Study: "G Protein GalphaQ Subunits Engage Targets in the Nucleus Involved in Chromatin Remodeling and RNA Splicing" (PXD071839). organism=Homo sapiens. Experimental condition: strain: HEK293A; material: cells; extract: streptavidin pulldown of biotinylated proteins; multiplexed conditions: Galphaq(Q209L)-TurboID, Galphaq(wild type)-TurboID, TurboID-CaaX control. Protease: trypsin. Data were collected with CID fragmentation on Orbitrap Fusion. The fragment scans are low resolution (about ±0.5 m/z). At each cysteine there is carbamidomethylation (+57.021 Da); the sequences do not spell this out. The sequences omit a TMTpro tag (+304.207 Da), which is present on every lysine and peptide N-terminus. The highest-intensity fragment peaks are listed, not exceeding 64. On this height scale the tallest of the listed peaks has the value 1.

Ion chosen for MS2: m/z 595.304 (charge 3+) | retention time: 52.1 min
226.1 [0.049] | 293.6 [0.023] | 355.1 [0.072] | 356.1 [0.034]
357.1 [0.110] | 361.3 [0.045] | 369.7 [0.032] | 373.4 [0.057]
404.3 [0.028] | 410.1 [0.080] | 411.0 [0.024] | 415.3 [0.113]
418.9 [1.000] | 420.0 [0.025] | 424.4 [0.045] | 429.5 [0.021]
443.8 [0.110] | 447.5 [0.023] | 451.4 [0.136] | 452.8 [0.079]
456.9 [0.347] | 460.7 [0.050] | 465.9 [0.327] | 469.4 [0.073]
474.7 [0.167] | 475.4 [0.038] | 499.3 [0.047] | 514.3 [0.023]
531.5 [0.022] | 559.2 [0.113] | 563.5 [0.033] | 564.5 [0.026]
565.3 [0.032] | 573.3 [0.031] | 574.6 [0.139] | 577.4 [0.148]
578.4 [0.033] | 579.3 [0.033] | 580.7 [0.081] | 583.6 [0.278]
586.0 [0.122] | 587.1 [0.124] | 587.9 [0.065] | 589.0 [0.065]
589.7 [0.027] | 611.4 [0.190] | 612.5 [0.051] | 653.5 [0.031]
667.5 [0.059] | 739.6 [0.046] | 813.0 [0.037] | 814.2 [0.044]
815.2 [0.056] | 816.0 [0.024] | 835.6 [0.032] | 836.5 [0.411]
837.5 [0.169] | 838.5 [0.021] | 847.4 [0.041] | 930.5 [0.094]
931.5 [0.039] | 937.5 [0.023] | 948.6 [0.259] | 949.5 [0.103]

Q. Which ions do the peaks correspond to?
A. 415.3: b5-18^2+; 418.9: y4^2+; 424.4: b5^2+; 451.4: y1; 465.9: b6-18^2+; 474.7: b6^2+; 499.3: b2; 611.4: y2; 612.5: y2 iso1; 667.5: b9^2+; 739.6: y3; 836.5: y4; 837.5: y4 iso1; 847.4: b5; 930.5: b6-18; 931.5: b6-18 iso1; 937.5: y5; 948.6: b6; 949.5: b6 iso1

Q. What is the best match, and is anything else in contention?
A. GHSCTTPQCK (prob. 0.99)

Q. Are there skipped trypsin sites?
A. None were missed.

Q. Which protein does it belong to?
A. Cell division cycle protein 27 homolog (CDC27, P30260), residues 63 to 72.

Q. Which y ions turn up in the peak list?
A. y1, y2, y3, y4 and y5.

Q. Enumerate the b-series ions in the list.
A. b2, b5, b6 and b9.